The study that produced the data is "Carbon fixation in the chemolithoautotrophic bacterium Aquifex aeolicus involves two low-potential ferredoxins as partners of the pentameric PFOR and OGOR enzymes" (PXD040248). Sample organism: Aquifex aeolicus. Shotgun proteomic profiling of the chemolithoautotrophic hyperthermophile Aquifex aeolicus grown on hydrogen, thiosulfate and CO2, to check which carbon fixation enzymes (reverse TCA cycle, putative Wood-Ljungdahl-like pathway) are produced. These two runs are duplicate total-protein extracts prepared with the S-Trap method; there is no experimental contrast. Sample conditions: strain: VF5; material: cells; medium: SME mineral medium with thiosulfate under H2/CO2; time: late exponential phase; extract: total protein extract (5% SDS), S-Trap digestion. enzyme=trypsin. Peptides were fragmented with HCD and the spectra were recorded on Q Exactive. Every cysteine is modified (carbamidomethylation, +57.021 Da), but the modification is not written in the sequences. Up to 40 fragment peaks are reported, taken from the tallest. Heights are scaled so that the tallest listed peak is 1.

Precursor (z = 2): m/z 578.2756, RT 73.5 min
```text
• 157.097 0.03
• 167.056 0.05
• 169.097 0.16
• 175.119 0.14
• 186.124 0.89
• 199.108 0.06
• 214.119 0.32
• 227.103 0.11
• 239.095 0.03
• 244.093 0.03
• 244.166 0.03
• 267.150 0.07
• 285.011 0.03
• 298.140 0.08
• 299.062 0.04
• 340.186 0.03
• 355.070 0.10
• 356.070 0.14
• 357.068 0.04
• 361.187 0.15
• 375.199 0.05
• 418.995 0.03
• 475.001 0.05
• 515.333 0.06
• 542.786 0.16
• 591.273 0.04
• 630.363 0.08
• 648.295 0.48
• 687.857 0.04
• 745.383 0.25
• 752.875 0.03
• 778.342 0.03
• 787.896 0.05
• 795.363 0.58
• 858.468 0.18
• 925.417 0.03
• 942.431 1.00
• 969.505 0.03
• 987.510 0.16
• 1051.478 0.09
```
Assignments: 175.119 (y1), 375.199 (y3), 591.273 (y5), 648.295 (y6), 795.363 (y7), 942.431 (y8), 214.119 (b2), 361.187 (b3), 778.342 (y7-NH3), 186.124 (a2)
Interpretation: NVFFGSEAER
Confidence: 0.99
Mods: none
Chemical formula: C51H74N14O17
Precursor error: +0.9 ppm
Matched intensity: 62%
Bonds covered: 6 of 9
Source protein: DUF1122 domain-containing protein (aq_1966, O67778)
Protein positions: 75-84
Protein's organism: Aquifex aeolicus